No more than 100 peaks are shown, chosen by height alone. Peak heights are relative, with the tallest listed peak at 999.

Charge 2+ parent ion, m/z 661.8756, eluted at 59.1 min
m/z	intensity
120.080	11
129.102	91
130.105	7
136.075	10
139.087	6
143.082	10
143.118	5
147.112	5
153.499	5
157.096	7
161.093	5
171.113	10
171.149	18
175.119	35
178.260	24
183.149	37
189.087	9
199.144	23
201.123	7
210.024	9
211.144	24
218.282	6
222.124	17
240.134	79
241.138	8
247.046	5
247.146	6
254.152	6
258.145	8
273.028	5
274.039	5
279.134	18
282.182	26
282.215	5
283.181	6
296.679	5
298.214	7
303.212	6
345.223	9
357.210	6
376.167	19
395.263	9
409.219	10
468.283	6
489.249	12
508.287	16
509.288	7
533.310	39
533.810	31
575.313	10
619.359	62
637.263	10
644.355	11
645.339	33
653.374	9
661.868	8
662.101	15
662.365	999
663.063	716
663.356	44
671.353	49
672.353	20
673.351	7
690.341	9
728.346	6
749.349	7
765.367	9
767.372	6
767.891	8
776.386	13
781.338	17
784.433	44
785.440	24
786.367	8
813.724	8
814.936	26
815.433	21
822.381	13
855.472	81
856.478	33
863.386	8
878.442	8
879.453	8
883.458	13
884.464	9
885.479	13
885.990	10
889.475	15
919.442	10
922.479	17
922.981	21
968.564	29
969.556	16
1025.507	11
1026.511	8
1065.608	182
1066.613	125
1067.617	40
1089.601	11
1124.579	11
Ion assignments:
175.12 y1
409.22 y3
508.29 y4
671.35 y5
784.43 y6
855.47 y7
968.56 y8
1065.61 y9
533.31 y9²⁺
258.15 b2
468.28 b4
240.13 b2-H2O
183.15 int PL-CO
211.14 int PL
247.15 int VF
282.18 int PLA
298.21 int LAL
395.26 int PLAL
120.08 Imm-F
136.08 Imm-Y
241.14 b2-H2O 13C
509.29 y4 13C
533.81 y9²⁺ 13C
672.35 y5 13C
673.35 y5 13C2
785.44 y6 13C
856.48 y7 13C
1066.61 y9 13C
1067.62 y9 13C2
Likeliest peptide: EKPLALYVFSR - firm, 99%
Mods: none | Matched intensity: 28% | Bond coverage: 8 of 10 | Observed mass: 1321.737 Da

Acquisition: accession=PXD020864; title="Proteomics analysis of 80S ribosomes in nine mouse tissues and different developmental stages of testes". The origin of the sample is Mus musculus. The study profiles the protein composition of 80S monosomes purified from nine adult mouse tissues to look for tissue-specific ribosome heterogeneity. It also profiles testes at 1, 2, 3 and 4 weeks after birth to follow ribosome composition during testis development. Digest: trypsin. Fragmentation by HCD; spectra measured on Orbitrap Fusion Lumos.